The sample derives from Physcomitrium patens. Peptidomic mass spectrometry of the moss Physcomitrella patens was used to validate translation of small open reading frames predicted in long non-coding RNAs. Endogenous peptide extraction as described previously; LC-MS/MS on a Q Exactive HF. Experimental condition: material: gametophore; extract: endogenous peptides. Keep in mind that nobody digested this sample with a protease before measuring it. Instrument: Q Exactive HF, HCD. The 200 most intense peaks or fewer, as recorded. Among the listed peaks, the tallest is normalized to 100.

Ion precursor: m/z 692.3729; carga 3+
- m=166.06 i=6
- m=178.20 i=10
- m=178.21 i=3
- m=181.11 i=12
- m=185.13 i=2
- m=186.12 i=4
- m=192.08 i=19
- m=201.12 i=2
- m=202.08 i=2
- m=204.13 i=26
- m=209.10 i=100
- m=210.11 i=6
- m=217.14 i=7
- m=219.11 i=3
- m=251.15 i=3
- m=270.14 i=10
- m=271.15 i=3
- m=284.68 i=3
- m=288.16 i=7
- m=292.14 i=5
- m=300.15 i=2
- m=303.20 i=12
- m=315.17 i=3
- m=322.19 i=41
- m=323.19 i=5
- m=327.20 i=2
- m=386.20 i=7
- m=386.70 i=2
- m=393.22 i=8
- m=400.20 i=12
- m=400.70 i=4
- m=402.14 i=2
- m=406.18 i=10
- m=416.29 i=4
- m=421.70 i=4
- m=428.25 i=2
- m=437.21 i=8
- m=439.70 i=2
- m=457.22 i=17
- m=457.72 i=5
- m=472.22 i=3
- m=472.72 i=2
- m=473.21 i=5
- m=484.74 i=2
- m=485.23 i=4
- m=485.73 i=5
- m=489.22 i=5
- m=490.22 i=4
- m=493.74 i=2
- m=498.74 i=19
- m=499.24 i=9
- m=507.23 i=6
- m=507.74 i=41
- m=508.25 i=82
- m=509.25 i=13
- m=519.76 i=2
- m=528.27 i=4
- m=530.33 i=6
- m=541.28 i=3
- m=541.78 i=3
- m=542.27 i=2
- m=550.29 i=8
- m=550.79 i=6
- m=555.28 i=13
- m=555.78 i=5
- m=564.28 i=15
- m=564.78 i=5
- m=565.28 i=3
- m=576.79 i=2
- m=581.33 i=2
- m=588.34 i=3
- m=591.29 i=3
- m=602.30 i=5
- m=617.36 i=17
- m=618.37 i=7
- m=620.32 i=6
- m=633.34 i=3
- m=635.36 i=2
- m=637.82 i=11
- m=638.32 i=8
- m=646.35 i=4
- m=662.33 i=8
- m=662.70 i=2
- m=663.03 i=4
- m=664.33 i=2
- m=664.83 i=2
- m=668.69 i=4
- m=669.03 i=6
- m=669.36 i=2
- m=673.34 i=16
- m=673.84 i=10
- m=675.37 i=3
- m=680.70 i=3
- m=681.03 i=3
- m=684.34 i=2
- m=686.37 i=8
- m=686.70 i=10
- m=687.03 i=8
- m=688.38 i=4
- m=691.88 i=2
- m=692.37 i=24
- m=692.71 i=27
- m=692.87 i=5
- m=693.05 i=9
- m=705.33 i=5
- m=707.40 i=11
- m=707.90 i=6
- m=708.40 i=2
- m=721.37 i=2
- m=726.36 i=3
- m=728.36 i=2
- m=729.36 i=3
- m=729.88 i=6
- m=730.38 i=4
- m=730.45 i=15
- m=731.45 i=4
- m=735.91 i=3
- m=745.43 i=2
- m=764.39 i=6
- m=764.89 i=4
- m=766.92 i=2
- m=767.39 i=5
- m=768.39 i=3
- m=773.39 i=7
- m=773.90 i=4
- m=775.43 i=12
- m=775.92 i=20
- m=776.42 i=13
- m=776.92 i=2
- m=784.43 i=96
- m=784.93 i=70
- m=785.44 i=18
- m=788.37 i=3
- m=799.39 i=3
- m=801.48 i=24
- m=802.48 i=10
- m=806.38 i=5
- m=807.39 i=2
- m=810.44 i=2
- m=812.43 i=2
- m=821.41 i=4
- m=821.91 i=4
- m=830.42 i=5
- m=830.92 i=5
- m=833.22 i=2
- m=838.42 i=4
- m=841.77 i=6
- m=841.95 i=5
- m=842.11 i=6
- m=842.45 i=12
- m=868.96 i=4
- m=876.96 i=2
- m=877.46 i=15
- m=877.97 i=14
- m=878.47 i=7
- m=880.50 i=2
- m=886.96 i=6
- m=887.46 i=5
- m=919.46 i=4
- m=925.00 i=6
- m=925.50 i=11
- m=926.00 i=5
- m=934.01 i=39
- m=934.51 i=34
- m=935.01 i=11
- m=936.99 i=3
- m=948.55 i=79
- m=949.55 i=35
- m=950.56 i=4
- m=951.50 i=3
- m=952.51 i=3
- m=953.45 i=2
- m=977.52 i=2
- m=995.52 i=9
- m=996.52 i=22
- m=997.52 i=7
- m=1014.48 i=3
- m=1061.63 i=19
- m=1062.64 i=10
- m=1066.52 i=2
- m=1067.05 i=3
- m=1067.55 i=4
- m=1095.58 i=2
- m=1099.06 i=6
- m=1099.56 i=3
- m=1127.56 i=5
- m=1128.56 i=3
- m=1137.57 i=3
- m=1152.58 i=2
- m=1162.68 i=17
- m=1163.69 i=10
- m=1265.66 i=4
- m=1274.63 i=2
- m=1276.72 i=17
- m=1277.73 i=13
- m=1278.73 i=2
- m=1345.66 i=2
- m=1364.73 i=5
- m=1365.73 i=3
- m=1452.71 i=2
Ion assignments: y2 +GK at 204.13, y3 +V at 303.20, y4 +L at 416.29, y5 +N at 530.33, y6 +S at 617.36, y7 +L at 730.45, y8 +A at 801.48, y9 +F at 948.55, y10 +I at 1061.63, y11 +T at 1162.68, y12 +N at 1276.72, y13++ +H at 707.40, y14++ +G at 735.91, y15++ +P at 784.43, y16++ +D at 841.95, y17++ +A at 877.46, y18++ +L at 934.01, y19+++ +H at 668.69, b2 +AH at 209.10, b3 +L at 322.19, b4 +A at 393.22, b5 +D at 508.25, b7 +PG at 662.33, b8 +H at 799.39, b8++ at 400.20, b9++ +N at 457.22, b10 +T at 1014.48, b10++ at 507.74, b11 +I at 1127.56, b11++ at 564.28, b12 +F at 1274.63, b12++ at 637.82, b13 +A at 1345.66, b13++ at 673.34, b14++ +L at 729.88, b15++ +S at 773.39, b16++ +N at 830.42, b17++ +L at 886.96, y2-H2O at 186.12, y15-H2O++ at 775.43, y15-NH3++ at 775.92, y17-NH3++ at 868.96, y18-H2O++ at 925.00, y18-NH3++ at 925.50, b10-H2O++ at 498.74, b11-H2O++ at 555.28, b13-H2O++ at 664.33, b13-NH3++ at 664.83, b14-NH3++ at 721.37, b15-H2O++ at 764.39, b16-H2O++ at 821.41, a2 at 181.11, a11 at 1099.56, p-H2O+++ at 686.37, p+++ at 692.37, int LA at 185.13, int LS at 201.12, int SN at 202.08, int FA at 219.11, int HL at 251.15, int PGH at 292.14, int LAD at 300.15, int LSN at 315.17, int NLV at 327.20, int PGHN at 406.18, int LSNL at 428.25, int HLAD at 437.21, int PGHNT at 507.23, int PGHNTI at 620.32, b2 isotope at 210.11, b3 isotope at 323.19, b8++ isotope at 400.70, b9++ isotope at 457.72, b10-H2O++ isotope at 499.24, b5 isotope at 509.25, b11-H2O++ isotope at 555.78, b11++ isotope at 564.78, b11++ 2nd isotope at 565.28, y6 isotope at 618.37, b12++ isotope at 638.32, y19+++ isotope at 669.03, y19+++ 2nd isotope at 669.36, b13++ isotope at 673.84, p-H2O+++ isotope at 686.70, p-H2O+++ 2nd isotope at 687.03, p+++ isotope at 692.71, y13++ isotope at 707.90, y13++ 2nd isotope at 708.40, b14++ isotope at 730.38, y7 isotope at 731.45, b15-H2O++ isotope at 764.89, b15++ isotope at 773.90, y15-NH3++ isotope at 776.42, y15-NH3++ 2nd isotope at 776.92, y15++ isotope at 784.93, y15++ 2nd isotope at 785.44, y8 isotope at 802.48, b16-H2O++ isotope at 821.91, b16++ isotope at 830.92, y17++ isotope at 877.97, y17++ 2nd isotope at 878.47, b17++ isotope at 887.46, y18-NH3++ isotope at 926.00, y18++ isotope at 934.51, y18++ 2nd isotope at 935.01, y9 isotope at 949.55, y9 2nd isotope at 950.56, y10 isotope at 1062.64, b11 isotope at 1128.56, y11 isotope at 1163.69, y12 isotope at 1277.73, y12 2nd isotope at 1278.73
Best hit: AHLADPGHNTIFALSNLVGK
Chance of being right: 99%
Theoretical neutral mass: 2074.0960 Da
Precursor mass error: +0.4 ppm
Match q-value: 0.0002